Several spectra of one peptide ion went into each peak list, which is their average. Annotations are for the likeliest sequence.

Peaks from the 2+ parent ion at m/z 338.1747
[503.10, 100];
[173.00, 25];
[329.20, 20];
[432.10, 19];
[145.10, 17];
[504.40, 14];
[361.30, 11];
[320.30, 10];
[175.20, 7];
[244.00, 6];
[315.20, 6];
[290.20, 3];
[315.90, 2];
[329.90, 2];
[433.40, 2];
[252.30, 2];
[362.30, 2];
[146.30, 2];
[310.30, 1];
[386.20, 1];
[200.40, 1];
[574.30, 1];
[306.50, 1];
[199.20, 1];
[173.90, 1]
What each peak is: y1 = 175.20, y2 = 290.20, y3 = 361.30, y4 = 432.10, y5 = 503.10, b2 = 173.00, b3 = 244.00, b4 = 315.20, a2 = 145.10, prec-H2O++ = 329.20, y3 13C = 362.30
Proposed peptide: TAAAADR
Est. probability: 99%
Chemical formula: C26H46N10O11 | Calculated monoisotopic mass: 674.3348 Da | Share of listed intensity explained: 83% | Bond coverage: 5 of 6 | Source protein: Succinate dehydrogenase flavoprotein subunit (sdhA, P0AC41) | Position in protein: 134-140 | Organism: Escherichia coli

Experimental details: Organism(s): Escherichia coli. Fragmentation method: CID. Fragment masses are of low resolution, good to about 0.5 m/z.